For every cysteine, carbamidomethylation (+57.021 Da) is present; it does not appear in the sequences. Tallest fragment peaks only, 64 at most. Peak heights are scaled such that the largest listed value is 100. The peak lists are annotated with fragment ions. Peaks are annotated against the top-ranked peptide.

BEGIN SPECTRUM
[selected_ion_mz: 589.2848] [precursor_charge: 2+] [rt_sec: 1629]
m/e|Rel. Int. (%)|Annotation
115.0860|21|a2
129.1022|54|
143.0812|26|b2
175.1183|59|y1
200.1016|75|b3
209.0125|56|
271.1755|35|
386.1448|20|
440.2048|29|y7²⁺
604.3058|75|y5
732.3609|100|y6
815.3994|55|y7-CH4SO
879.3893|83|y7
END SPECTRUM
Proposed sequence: AAGVM[+15.9949]QSNVER
Probability correct: 99%
PTMs: oxidation on M5
Error: -0.6 ppm
Matched intensity: 76%
Cleavages seen: 6 of 10
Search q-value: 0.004
Protein's organism: Amycolatopsis mediterranei
Precursor neutral mass: 1176.555 Da
Cleavage: one end was not made by the enzyme
Residues the ladder does not order: S7-E10

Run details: Sample origin: Amycolatopsis mediterranei S699. Recorded for this sample: material: cells. The peptides result from digestion with trypsin. Spectrometer: Q Exactive.